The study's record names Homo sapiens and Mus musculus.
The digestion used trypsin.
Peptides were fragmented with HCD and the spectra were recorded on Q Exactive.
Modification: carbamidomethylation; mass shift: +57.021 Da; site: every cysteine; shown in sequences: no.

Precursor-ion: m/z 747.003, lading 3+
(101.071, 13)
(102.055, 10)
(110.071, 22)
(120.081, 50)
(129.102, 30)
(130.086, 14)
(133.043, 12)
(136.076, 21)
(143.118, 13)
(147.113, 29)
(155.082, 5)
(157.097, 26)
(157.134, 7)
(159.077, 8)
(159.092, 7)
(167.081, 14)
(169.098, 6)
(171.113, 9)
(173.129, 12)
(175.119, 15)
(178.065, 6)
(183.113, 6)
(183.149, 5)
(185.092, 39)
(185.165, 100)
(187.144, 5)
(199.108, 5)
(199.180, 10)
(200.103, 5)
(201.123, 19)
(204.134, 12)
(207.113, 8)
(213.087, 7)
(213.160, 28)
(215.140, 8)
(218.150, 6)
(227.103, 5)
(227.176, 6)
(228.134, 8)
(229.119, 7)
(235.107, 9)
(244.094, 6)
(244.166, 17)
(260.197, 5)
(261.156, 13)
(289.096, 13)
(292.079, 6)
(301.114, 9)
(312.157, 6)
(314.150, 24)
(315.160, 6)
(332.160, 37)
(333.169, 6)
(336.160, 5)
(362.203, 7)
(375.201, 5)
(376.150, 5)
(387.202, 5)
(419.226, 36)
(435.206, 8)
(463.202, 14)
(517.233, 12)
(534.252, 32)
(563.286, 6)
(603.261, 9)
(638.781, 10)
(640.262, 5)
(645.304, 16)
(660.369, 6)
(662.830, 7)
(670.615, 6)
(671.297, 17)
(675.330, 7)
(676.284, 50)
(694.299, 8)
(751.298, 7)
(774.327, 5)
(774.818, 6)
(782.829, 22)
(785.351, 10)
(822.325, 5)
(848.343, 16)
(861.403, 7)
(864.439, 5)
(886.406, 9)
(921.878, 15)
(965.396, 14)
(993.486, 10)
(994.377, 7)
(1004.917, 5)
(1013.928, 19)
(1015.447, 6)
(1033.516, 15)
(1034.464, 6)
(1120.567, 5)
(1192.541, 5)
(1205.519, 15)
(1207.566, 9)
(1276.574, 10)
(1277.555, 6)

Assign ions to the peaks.
147.113 y_1 +K
204.134 y_2 +G
261.156 y_3 +G
362.203 y_4 +T
419.226 y_5 +G
534.252 y_6 +N(deam)
336.160 y_7++ +H
785.351 y_8 +N
886.406 y_9 +T
517.233 y_10++ +F
1205.519 y_12 +GD
603.261 y_12++
1276.574 y_13 +A
638.781 y_13++
782.829 y_15++ +CQ
848.343 y_16++ +M
921.878 y_17++ +F
965.396 y_18++ +S
1013.928 y_19++ +P
676.284 y_19+++
213.160 b_2 +VI
1034.464 b_9
129.102 y_1-H2O
130.086 y_1-NH3
1015.447 y_10-H2O
694.299 y_14-NH3++
1004.917 y_19-H2O++
185.165 a_2
157.097 int PS-CO
159.077 int GT
167.081 int PS-H2O
185.092 int PS
200.103 int QA
207.113 int SF-CO
235.107 int SF
244.094 int AGD
289.096 int CQ
292.079 int MC
314.150 int PSF-H2O
332.160 int PSF
463.202 int PSFM
101.071 imm. Q
110.071 imm. H
120.081 imm. F
133.043 imm. C(cam)

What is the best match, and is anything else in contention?
VIPSFMCQAGDFTNHN(deam)GTGGK
P(correct): 99%